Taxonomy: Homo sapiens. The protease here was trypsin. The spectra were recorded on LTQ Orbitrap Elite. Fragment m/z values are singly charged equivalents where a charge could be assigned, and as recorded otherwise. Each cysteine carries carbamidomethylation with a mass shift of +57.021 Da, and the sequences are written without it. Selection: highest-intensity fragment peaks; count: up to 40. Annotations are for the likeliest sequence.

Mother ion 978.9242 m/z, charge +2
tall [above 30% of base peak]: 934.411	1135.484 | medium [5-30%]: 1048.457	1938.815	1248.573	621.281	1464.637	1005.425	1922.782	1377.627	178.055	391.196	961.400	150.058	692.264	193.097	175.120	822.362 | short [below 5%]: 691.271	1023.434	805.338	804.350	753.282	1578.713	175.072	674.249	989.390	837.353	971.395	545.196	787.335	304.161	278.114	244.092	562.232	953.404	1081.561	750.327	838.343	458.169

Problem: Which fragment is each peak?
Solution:
m/z 175.12: y1
m/z 304.16: y2
m/z 391.20: y3
m/z 621.28: y5
m/z 750.33: y6
m/z 837.35: y7
m/z 934.41: y8
m/z 1048.46: y9
m/z 1135.48: y10
m/z 1248.57: y11
m/z 1377.63: y12
m/z 1464.64: y13
m/z 1578.71: y14
m/z 278.11: b3
m/z 822.36: b8
m/z 1023.43: b10
m/z 562.23: b6-H2O
m/z 691.27: b7-H2O
m/z 692.26: b7-NH3
m/z 804.35: b8-H2O
m/z 805.34: b8-NH3
m/z 1005.43: b10-H2O
m/z 193.10: a2

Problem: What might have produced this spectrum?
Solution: GYGTNSELSNPSETESER (confidence 99%)

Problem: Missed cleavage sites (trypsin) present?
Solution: There are none.

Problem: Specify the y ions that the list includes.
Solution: y1, y2, y3, y5, y6, y7, y8, y9, y10, y11, y12, y13 and y14.

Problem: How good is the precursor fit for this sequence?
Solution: Theory gives m/z 978.9245; the error is then -0.3 ppm.

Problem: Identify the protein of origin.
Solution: RNA-binding protein FXR1 (FXR1, P51114), residues 398 to 415.